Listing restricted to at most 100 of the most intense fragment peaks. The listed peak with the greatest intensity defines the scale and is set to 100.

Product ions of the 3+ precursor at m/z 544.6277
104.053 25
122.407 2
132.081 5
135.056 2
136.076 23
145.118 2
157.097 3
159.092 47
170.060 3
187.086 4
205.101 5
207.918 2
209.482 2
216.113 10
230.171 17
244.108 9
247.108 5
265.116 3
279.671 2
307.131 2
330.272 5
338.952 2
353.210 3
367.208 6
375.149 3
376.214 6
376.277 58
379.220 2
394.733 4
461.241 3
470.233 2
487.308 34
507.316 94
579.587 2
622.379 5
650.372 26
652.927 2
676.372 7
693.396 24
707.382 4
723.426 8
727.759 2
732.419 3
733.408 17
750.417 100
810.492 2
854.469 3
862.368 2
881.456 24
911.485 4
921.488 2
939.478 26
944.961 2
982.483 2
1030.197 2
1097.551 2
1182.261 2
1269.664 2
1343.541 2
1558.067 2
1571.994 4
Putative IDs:
1. K(tmt)EYTMGWMK(tmt) (more likely than not)
2. (tmt)-KEYTMGWMK(tmt) (less likely)
Source protein: NAD-dependent protein deacetylase sirtuin-2 (Sirt2, Q8VDQ8)
Residues: 202-210
Fragment assignments, taking the likeliest candidate: 376.277 (y1); 507.316 (y2); 693.396 (y3); 750.417 (y4); 881.456 (y5); 487.308 (b2); 650.372 (b3); 376.214 (b4++); 939.478 (b6); 676.372 (y3-NH3); 733.408 (b4-H2O); 367.208 (b4-H2O++); 461.241 (b6-H2O++); 330.272 (a1); 622.379 (a3); 911.485 (a6); 216.113 (internal GW-CO); 244.108 (internal GW); 247.108 (internal YT-H2O); 265.116 (internal YT); 375.149 (internal MGW); 104.053 (immonium M); 136.076 (immonium Y); 159.092 (immonium W); 230.171 (cleaved tag)

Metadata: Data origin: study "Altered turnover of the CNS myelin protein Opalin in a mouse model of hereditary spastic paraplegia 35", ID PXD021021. organism=Mus musculus. The sample: material: brain myelin; mixed conditions: wild type and FA2H knockout at 6, 13 and 17 months. The protease used was trypsin. Instrument for these spectra: LTQ Orbitrap Velos. The peak lists were processed by MaxQuant, which moves fragments of known charge to their 1+ m/z.